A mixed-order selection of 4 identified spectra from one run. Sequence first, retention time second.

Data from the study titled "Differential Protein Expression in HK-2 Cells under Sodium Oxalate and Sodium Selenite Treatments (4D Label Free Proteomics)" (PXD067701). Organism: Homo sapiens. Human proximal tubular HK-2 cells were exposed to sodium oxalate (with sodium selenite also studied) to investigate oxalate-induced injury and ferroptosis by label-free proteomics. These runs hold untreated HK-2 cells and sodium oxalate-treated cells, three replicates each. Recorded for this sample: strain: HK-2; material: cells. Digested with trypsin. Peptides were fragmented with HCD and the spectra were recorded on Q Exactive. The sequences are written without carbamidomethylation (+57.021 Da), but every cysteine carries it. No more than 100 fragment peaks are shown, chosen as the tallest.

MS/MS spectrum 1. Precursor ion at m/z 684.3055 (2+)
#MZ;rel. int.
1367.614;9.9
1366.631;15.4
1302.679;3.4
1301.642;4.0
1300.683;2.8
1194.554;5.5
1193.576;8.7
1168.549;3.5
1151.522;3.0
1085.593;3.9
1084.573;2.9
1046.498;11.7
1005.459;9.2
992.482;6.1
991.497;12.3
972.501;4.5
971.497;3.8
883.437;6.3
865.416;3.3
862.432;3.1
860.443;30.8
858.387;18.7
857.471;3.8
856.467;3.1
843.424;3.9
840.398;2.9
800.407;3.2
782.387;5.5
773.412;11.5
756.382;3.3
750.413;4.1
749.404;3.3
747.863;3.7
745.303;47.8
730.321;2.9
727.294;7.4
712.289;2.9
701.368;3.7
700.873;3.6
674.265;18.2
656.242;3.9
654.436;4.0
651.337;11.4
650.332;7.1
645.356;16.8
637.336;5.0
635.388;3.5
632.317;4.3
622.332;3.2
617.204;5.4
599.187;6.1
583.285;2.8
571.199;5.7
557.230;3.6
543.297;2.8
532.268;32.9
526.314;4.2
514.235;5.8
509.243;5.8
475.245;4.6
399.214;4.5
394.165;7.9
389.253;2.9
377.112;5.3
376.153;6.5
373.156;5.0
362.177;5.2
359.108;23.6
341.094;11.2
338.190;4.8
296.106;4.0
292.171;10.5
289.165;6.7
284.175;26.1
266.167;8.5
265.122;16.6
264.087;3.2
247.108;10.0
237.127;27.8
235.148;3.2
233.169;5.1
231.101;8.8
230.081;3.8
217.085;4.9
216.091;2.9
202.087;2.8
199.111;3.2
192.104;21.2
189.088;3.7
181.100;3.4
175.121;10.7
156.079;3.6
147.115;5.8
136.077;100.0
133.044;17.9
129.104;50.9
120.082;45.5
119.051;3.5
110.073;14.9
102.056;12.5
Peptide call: ESCMSQIGWNR (99%)
Ions assigned: y1 at 175.121 | y2 at 289.165 | y3 at 475.245 | y4 at 532.268 | y5 at 645.356 | y6 at 773.412 | y7 at 860.443 | y8 at 991.497 | y9 at 1151.522 | b2 at 217.085 | b3 at 377.112 | y6-17 at 756.382 | y7-17 at 843.424 | b3-18 at 359.108 | a1 at 102.056 | a2 at 189.088 | imm(C(cam)) at 133.044
Elution time: 26.5 minutes

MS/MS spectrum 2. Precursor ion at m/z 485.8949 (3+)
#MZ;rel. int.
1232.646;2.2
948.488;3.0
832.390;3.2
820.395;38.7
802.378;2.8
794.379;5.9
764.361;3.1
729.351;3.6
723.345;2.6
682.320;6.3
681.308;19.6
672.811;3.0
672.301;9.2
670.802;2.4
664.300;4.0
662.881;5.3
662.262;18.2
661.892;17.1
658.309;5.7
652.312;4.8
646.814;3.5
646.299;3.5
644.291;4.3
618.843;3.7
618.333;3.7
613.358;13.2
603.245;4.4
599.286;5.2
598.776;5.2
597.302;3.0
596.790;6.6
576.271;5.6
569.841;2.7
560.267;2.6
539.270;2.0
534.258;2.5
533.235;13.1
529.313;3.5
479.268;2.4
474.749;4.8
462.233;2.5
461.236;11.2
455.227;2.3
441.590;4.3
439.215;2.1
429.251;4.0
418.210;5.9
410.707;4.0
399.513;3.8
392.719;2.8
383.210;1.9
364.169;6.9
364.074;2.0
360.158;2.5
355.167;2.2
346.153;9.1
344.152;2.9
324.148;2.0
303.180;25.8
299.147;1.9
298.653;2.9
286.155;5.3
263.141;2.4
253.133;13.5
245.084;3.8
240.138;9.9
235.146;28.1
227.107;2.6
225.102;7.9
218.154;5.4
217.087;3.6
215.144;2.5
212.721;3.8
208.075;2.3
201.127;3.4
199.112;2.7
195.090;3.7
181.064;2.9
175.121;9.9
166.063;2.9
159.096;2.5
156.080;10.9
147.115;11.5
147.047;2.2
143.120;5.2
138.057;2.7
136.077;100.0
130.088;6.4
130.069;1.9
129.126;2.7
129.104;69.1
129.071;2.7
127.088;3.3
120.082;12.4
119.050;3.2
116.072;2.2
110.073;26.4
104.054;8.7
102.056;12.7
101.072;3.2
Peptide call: HPEPYGLEDDQR (99%)
Ions assigned: y1 at 175.121 | y2 at 303.180 | y3 at 418.210 | y4 at 533.235 | y7 at 832.390 | b3 at 364.169 | b6 at 681.308 | b7 at 794.379 | y2-17 at 286.155 | b3-18 at 346.153 | imm(Q) at 101.072 | imm(E) at 102.056 | imm(H) at 110.073 | imm(Y) at 136.077
Elution time: 18.3 minutes

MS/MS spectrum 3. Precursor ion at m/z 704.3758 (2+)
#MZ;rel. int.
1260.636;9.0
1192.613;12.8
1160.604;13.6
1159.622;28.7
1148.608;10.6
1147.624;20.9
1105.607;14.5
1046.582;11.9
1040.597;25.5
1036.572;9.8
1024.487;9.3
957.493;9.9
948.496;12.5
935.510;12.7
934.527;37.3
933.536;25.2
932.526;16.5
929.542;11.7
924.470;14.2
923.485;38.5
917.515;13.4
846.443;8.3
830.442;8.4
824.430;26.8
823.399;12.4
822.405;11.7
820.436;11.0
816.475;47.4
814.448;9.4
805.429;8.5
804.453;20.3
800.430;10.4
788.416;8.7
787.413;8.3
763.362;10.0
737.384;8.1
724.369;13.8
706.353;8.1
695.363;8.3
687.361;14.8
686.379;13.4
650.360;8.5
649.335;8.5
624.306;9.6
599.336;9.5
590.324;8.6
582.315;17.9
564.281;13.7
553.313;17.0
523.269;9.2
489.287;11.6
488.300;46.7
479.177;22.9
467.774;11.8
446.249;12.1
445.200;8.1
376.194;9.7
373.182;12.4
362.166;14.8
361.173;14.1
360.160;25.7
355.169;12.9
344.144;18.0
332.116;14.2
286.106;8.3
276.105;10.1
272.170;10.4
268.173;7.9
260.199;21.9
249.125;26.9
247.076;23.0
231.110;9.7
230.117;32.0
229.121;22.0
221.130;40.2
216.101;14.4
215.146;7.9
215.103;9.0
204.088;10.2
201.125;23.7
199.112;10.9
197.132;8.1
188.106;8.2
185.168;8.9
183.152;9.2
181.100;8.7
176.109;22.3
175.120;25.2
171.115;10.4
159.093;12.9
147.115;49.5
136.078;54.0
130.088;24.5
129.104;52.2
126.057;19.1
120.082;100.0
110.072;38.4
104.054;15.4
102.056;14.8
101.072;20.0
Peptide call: FTDDIISQPMLK (99%)
Ions assigned: y1 at 147.115 | y2 at 260.199 | y4 at 488.300 | y7 at 816.475 | y8 at 929.542 | y10 at 1159.622 | y11 at 1260.636 | b2 at 249.125 | b4 at 479.177 | y1-18 at 129.104 | y1-17 at 130.088 | y5-17 at 599.336 | b2-18 at 231.110 | a2 at 221.130 | precursor-18^2 at 695.363 | internal TDDI at 445.200 | imm(Q) at 101.072 | imm(M) at 104.054 | imm(F) at 120.082
Elution time: 66.8 minutes

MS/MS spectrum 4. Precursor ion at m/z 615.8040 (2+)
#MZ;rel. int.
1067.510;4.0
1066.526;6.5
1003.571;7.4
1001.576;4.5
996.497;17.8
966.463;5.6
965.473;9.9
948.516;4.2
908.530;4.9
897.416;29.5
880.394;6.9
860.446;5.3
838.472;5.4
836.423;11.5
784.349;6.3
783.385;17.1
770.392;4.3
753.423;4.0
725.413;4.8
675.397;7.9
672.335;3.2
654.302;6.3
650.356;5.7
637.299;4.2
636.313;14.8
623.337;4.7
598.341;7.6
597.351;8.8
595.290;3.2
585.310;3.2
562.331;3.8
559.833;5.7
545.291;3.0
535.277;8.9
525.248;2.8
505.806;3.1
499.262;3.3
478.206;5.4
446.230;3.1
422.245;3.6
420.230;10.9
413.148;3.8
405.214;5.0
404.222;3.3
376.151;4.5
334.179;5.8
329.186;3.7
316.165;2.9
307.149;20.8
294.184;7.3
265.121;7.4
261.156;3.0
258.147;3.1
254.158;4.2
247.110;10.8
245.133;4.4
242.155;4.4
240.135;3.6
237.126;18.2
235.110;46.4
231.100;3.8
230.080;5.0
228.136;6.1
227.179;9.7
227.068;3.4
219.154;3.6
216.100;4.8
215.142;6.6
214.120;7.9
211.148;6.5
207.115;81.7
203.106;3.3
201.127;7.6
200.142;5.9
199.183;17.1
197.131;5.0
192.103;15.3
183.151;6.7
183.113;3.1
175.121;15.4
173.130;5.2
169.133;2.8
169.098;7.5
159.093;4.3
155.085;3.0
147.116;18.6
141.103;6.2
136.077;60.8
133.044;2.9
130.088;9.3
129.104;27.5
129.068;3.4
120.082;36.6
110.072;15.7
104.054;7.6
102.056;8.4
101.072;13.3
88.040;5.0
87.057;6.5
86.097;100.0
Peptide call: SFVNFTDICK (99%)
Ions assigned: y1 at 147.116 | y2 at 307.149 | y3 at 420.230 | y5 at 636.313 | y6 at 783.385 | y7 at 897.416 | y8 at 996.497 | b2 at 235.110 | b3 at 334.179 | b5 at 595.290 | y1-18 at 129.104 | y1-17 at 130.088 | y7-17 at 880.394 | b3-18 at 316.165 | a2 at 207.115 | internal VN at 214.120 | imm(L/I) at 86.097 | imm(N) at 87.057 | imm(D) at 88.040 | imm(F) at 120.082 | imm(C(cam)) at 133.044
Elution time: 60.0 minutes